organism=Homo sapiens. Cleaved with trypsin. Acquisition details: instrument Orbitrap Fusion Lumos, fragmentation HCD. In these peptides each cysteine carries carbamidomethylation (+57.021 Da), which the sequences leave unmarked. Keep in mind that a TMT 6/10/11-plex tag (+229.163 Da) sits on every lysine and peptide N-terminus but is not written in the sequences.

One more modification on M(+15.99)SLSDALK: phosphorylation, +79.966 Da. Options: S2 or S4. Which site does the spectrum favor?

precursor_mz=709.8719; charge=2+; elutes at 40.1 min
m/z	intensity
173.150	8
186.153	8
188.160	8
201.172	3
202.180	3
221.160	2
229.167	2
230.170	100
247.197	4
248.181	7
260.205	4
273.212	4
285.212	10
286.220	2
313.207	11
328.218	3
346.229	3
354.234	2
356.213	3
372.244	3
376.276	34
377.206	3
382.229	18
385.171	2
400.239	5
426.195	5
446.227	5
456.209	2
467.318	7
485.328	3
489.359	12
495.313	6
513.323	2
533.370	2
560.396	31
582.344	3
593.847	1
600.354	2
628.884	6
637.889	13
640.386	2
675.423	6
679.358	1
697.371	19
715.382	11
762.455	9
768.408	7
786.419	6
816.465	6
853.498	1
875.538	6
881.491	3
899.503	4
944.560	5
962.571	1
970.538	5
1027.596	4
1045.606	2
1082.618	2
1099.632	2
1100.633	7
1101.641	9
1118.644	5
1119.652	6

y5 at 762.455 and y6 at 875.538 will fit S2 but will not fit S4. site: S2 | peptide: M(+15.99)S(+79.97)LSDALK.

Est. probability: 99%
Peak labels: cleaved tag = 230.170, y1 = 376.276, b1 = 377.206, b2-H3PO4 = 446.227, y2 = 489.359, y3 = 560.396, y4 = 675.423, y5 = 762.455, y6 = 875.538, y7-H3PO4 = 944.560